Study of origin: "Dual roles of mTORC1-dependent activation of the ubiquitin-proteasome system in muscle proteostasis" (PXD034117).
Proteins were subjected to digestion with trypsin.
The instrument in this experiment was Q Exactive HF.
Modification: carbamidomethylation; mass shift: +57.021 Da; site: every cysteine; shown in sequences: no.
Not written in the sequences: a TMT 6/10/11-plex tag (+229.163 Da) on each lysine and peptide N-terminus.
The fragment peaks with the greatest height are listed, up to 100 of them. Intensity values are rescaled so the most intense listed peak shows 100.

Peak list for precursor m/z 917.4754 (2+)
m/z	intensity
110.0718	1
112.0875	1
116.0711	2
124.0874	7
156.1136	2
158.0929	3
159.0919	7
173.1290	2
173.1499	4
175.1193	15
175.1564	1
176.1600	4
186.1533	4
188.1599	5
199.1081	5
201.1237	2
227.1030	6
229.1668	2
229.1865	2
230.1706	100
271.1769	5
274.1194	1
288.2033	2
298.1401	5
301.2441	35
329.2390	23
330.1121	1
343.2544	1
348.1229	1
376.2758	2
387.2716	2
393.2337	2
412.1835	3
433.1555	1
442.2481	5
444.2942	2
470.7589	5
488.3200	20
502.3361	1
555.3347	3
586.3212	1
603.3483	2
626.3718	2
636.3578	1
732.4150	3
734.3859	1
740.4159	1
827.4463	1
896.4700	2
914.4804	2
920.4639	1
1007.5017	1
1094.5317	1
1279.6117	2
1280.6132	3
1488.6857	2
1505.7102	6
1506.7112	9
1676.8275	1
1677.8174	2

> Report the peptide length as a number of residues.
Length: 14 residues.

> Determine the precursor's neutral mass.
The neutral mass is 1832.936 Da, from (m/z − 1.00728) × 2.

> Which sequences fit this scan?
VPEANSSWMDTVIR
Est. probability: 0.99

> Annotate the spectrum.
175.12 y1+ +R, 288.20 y2+ +I, 387.27 y3+ +V, 488.32 y4+ +T, 603.35 y5+ +D, 734.39 y6+ +M, 920.46 y7+ +W, 1007.50 y8+ +S, 1094.53 y9+ +S, 1279.61 y11+ +AN, 1505.71 y13+ +PE, 329.24 b1+ +V, 555.33 b3+ +PE, 626.37 b4+ +A, 740.42 b5+ +N, 827.45 b6+ +S, 914.48 b7+ +S, 158.09 y1-NH3+, 271.18 y2-NH3+, 586.32 y5-NH3+, 1488.69 y13-NH3+, 896.47 b7-H2O+, 301.24 a1+, 173.13 TV-CO internal, 199.11 PE-CO internal, 201.12 TV internal, 227.10 PE internal, 274.12 SW internal, 298.14 PEA internal, 330.11 MDT-H2O internal, 348.12 MDT internal, 412.18 PEAN internal, 433.16 WMD internal, 112.09 Imm-R-NH3, 159.09 Imm-W, 230.17 cleaved tag, 1280.61 y11+ isotope, 1506.71 y13+ isotope

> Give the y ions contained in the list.
y1, y2, y3, y4, y5, y6, y7, y8, y9, y11 and y13.

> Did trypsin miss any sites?
No missed cleavages.

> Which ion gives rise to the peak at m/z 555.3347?
Assignment for m/z 555.3347: b3+, i.e. the first 3 residues (VPE), charge 1+.

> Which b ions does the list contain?
b1, b3, b4, b5, b6 and b7.